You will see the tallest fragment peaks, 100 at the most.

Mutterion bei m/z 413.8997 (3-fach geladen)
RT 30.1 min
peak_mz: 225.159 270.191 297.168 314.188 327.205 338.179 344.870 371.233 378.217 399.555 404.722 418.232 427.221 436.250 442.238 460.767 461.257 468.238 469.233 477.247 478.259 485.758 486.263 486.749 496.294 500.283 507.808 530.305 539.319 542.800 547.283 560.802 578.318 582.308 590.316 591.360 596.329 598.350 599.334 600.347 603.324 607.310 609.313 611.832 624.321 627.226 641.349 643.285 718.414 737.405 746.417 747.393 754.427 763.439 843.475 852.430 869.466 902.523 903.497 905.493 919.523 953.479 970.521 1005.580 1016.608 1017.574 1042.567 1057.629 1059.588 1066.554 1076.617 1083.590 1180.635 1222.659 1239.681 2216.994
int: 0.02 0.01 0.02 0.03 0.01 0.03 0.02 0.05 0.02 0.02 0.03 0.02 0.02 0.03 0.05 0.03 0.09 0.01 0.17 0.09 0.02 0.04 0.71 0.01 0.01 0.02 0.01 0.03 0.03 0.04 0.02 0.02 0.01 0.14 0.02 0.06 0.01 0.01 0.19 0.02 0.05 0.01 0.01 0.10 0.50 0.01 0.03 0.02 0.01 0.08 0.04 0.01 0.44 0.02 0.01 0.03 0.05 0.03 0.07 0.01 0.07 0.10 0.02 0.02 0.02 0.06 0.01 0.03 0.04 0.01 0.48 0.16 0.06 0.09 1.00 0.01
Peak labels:
338.18: y2 +RY
641.35: y4 +FR
754.43: y5 +I
869.47: y6 +D
970.52: y7 +T
485.76: y7^2+
1083.59: y8 +L
270.19: b2 +RL
371.23: b3 +T
486.26: b4 +D
599.33: b5 +I
746.42: b6 +F
902.52: b7 +R
477.25: y3-NH3
624.32: y4-NH3
737.41: y5-NH3
852.43: y6-NH3
953.48: y7-NH3
1066.55: y8-NH3
468.24: b4-H2O
469.23: b4-NH3
582.31: b5-NH3
718.41: a6
1239.68: p
478.26: y3-NH3 isotope
600.35: b5 isotope
Top candidate: RLTDIFRRY, 0.99
Calculated monoisotopic mass: 1238.6884 Da
Intensity explained: 67%
Bonds covered: 7 of 8
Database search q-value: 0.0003
Protein: Programmed cell death protein 6 (PDCD6, O75340)
Protein positions: 160-168
Taxon: Homo sapiens

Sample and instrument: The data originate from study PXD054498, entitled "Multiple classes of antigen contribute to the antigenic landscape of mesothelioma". Organism of origin: Homo sapiens. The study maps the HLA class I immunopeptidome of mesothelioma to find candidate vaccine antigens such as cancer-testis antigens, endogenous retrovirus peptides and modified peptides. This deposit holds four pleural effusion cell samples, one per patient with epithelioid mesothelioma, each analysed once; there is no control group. Sample details: material: pleural effusion cells; clinical group: epithelioid malignant pleural mesothelioma; extract: HLA class I peptides (W6/32 immunoprecipitation). A protease was not used on the sample before the peptides were measured. Data were collected on Bruker Daltonics timsTOF series.